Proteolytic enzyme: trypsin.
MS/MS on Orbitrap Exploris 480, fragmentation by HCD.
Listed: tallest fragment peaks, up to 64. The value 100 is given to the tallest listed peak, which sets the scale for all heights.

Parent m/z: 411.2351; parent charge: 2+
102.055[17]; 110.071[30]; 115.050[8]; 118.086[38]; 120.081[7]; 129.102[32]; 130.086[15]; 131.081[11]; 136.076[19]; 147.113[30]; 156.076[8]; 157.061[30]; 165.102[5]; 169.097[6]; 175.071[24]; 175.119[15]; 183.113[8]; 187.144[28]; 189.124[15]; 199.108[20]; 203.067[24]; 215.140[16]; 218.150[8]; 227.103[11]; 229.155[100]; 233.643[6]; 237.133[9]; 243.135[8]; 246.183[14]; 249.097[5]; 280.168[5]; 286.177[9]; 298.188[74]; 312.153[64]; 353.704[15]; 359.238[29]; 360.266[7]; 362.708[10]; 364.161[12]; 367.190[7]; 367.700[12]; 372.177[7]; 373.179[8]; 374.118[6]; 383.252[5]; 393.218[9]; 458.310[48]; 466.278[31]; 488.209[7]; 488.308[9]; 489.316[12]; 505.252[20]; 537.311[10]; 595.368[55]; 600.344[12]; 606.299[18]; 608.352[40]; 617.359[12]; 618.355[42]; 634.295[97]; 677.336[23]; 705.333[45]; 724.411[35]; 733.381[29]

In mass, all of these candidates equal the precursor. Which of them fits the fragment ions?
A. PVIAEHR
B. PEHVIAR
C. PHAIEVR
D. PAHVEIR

B - PEHVIAR.

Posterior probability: 0.95
Ions assigned: 298.188 -> y5 2+, 595.368 -> y5, 458.310 -> y4, 724.411 -> y6, 110.071 -> imm(H), 359.238 -> y3, 199.108 -> a2, 102.055 -> imm(E), 353.704 -> y6-H2O 2+, 175.119 -> y1, 364.161 -> b3, 227.103 -> b2, 362.708 -> y6 2+